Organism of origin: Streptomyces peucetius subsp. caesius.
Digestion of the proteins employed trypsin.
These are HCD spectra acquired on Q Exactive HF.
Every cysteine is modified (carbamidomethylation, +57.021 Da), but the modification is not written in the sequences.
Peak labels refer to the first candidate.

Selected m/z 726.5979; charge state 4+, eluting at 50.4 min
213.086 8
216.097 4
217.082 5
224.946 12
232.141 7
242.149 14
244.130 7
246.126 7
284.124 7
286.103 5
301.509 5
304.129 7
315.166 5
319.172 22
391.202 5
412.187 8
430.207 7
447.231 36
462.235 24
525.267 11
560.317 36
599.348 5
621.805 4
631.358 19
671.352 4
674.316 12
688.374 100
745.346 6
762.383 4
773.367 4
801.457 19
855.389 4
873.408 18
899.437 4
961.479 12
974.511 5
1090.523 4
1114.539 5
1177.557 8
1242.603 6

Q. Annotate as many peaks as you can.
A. y2 = 232.141, y3 = 319.172, y4 = 447.231, y5 = 560.317, y6 = 631.358, y7 = 688.374, y8 = 801.457, y9 = 961.479, y10 = 1090.523, y11 = 1177.557, b2 = 244.130, b3 = 391.202, b4 = 462.235, b6 = 674.316, b7 = 745.346, b8 = 873.408, b10 = 1114.539, b11 = 1242.603, b11^2 = 621.805, y4-NH3 = 430.207, y7-NH3 = 671.352, b8-H2O = 855.389, b14-H2O^2 = 773.367, int. PD = 213.086, int. QS = 216.097, int. SE = 217.082, int. QL = 242.149, int. APD = 284.124, int. PDAQL = 525.267

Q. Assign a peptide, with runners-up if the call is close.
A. KDFAPDAQLQQYGTYSECLGALQSGR
Estimated probability: 99%
Runners-up: -

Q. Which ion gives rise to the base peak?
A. You are looking at y7 at m/z 688.374, which corresponds to the last 7 residues (GALQSGR), charge 1+.

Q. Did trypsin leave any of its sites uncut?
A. Yes: after K1 (1 in all).